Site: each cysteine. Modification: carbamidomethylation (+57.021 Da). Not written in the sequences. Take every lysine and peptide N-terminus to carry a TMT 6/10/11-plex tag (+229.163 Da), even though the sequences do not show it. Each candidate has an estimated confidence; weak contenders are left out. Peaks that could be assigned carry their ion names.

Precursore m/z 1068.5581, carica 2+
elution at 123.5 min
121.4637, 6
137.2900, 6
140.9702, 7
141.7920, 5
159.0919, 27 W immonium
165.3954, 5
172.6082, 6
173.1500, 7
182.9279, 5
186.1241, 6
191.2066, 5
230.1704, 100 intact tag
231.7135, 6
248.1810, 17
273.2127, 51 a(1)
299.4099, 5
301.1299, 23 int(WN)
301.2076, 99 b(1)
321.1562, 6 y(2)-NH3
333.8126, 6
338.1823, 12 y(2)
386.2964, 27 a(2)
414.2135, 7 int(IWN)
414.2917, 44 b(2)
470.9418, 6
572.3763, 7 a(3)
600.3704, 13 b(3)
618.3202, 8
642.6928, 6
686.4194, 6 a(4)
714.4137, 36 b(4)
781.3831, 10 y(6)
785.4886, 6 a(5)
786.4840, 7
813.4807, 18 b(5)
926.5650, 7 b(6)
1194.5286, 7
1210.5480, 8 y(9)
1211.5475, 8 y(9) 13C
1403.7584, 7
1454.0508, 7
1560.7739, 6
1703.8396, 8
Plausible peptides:
1. AIWNVINWENVTERY, probability 99%
Mods: only the fixed ones; Share of listed intensity explained: 77%; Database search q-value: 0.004; Source protein: Superoxide dismutase [Mn], mitochondrial (Sod2, P09671); Location: 203-217; Species: Mus musculus; Observed mass: 2135.102 Da

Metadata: Sample organism: Mus musculus. Sample details: material: spinal cord, Triton X-100 insoluble fraction; extract: 0.5% Triton X-100 insoluble fraction. The digestion used trypsin. Spectra from Orbitrap Fusion Lumos.